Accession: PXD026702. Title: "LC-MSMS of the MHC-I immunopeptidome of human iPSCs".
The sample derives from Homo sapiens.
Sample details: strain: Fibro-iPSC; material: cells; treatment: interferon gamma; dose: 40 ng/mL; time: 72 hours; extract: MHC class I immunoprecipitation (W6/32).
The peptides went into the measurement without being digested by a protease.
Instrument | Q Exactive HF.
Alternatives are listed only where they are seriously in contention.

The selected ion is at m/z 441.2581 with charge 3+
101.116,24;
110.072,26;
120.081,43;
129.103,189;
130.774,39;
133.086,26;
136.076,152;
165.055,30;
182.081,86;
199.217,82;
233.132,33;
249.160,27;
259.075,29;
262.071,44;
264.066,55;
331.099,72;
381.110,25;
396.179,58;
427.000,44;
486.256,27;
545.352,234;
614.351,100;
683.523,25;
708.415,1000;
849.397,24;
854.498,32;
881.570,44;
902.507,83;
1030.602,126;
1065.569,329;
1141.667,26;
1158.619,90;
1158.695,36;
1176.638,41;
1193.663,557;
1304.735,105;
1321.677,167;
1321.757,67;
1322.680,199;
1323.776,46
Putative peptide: KKLEDIRTRY
Certainty: very likely, 90%
Runners-up: nothing close
Calculated mass: 1320.7514 Da; Matched intensity: 57%; Cleavages seen: 4 of 9; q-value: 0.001; Observed mass: 1320.752 Da; Residues the ladder does not order: L3-D5, I6-R9
Labelled peaks:
101.116,24 = unassigned;
110.072,26 = unassigned;
120.081,43 = unassigned;
129.103,189 = b2++;
130.774,39 = unassigned;
133.086,26 = unassigned;
136.076,152 = Y immonium;
165.055,30 = unassigned;
182.081,86 = y1;
199.217,82 = unassigned;
233.132,33 = unassigned;
249.160,27 = unassigned;
259.075,29 = unassigned;
262.071,44 = unassigned;
264.066,55 = unassigned;
331.099,72 = unassigned;
381.110,25 = unassigned;
396.179,58 = unassigned;
427.000,44 = unassigned;
486.256,27 = int KLED;
545.352,234 = unassigned;
614.351,100 = b5;
683.523,25 = unassigned;
708.415,1000 = y5;
849.397,24 = unassigned;
854.498,32 = unassigned;
881.570,44 = unassigned;
902.507,83 = unassigned;
1030.602,126 = unassigned;
1065.569,329 = y8;
1141.667,26 = unassigned;
1158.619,90 = unassigned;
1158.695,36 = unassigned;
1176.638,41 = y9-NH3;
1193.663,557 = y9;
1304.735,105 = unassigned;
1321.677,167 = unassigned;
1321.757,67 = parent;
1322.680,199 = unassigned;
1323.776,46 = unassigned